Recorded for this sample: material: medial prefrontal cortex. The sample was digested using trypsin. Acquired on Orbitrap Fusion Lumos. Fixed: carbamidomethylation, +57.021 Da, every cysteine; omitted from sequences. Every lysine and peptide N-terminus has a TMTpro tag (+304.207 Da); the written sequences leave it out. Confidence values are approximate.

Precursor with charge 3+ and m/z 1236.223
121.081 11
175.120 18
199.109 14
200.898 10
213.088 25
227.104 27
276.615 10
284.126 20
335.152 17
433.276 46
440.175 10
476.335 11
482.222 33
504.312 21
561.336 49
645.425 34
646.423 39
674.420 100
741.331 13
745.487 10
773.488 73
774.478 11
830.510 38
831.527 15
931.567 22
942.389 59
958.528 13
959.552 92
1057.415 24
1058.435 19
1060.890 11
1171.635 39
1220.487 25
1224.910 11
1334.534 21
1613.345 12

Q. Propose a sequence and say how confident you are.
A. QAGLVGEPDPEGSSPGTSESWNYDSNCVFCR [99%]

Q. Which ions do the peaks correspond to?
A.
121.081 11 unassigned
175.120 18 y_1
199.109 14 int(EP-CO)
200.898 10 unassigned
213.088 25 int(PD)
227.104 27 int(EP)
276.615 10 unassigned
284.126 20 int(GEP)
335.152 17 y_2
433.276 46 b_1
440.175 10 unassigned
476.335 11 unassigned
482.222 33 y_3
504.312 21 b_2
561.336 49 b_3
645.425 34 unassigned
646.423 39 a_4
674.420 100 b_4
741.331 13 unassigned
745.487 10 unassigned
773.488 73 b_5
774.478 11 unassigned
830.510 38 b_6
831.527 15 unassigned
931.567 22 unassigned
942.389 59 y_7
958.528 13 unassigned
959.552 92 b_7
1057.415 24 y_8
1058.435 19 unassigned
1060.890 11 unassigned
1171.635 39 b_9
1220.487 25 y_9
1224.910 11 unassigned
1334.534 21 y_10
1613.345 12 unassigned

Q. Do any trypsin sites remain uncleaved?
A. No, none.

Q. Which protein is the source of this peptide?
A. Adenosine 5'-monophosphoramidase HINT3 (Hint3, Q9CPS6), residues 5 to 35.

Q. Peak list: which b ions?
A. b1, b2, b3, b4, b5, b6, b7 and b9.